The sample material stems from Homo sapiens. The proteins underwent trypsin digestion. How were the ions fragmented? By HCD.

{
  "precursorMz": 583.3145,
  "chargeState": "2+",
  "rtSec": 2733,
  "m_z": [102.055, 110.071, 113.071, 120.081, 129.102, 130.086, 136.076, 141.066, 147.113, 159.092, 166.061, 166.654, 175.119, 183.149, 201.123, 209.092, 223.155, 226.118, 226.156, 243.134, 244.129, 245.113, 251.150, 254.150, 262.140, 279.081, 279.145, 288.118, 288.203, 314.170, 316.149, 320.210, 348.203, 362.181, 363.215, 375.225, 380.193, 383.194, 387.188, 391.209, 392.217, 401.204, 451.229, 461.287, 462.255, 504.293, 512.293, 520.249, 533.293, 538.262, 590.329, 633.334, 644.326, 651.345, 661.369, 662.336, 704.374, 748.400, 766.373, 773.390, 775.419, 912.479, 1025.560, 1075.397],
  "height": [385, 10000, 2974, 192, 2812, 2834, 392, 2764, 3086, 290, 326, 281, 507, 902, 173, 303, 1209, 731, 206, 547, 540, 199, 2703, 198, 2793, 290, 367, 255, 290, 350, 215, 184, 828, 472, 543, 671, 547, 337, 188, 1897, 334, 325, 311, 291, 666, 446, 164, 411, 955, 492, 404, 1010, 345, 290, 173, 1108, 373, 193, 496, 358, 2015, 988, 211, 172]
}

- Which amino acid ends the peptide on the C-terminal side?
  Lysine (K).

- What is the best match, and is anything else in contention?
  {"[Carbamyl]-PLHLEASLDK": "99%"}

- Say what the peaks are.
  102.06: Imm-E
110.07: Imm-H
113.07: a_1
129.10: y_1-H2O
130.09: y_1-NH3
141.07: b_1
147.11: y_1
201.12: int SL
223.16: int LH-CO
226.16: a_2
243.13: int LE
244.13: y_2-H2O
245.11: y_2-NH3
251.15: int LH
254.15: b_2
262.14: y_2
288.12: int EAS
314.17: int LEA
316.15: int SLD
362.18: int HLE-H2O
363.22: a_3
375.23: y_3
380.19: int HLE
387.19: int ASLD
391.21: b_3
401.20: int LEAS
451.23: int HLEA
462.26: y_4
504.29: b_4
533.29: y_5
633.33: b_5
644.33: y_6-H2O
662.34: y_6
704.37: b_6
773.39: b_7-H2O
775.42: y_7
912.48: y_8
1025.56: y_9

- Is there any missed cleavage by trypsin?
  No missed cleavages.

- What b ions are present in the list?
  b1, b2, b3, b4, b5 and b6.